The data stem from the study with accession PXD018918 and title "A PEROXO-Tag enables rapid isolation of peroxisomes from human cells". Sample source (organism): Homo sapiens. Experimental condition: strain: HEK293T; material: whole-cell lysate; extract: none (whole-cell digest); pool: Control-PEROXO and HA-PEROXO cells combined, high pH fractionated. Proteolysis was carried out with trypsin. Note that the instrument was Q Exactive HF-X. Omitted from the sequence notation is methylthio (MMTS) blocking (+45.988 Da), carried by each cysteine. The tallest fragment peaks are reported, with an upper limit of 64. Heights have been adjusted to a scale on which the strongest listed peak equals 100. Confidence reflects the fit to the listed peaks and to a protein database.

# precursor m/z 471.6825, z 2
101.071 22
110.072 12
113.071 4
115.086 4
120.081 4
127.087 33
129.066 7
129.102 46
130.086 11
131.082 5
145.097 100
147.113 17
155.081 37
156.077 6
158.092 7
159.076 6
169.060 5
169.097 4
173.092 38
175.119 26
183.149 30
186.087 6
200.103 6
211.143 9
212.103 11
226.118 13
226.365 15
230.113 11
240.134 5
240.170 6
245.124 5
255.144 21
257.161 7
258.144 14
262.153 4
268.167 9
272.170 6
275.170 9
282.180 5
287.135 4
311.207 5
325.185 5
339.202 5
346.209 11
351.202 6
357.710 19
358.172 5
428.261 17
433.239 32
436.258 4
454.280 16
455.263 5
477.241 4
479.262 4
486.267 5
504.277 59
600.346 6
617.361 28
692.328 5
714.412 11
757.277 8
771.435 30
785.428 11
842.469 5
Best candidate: GQCMSGASR [90%]
Modifications: only the fixed ones; Elemental formula: C33H59N13O13S3; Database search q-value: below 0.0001; From protein: A-kinase anchor protein 8-like (AKAP8L, Q9ULX6); Protein's organism: Homo sapiens
Labelled peaks:
175.12  y1
101.07  immonium Q
757.28  y7
158.09  a2
186.09  b2
245.12  y2-NH3
169.06  b2-NH3
477.24  y5
262.15  y2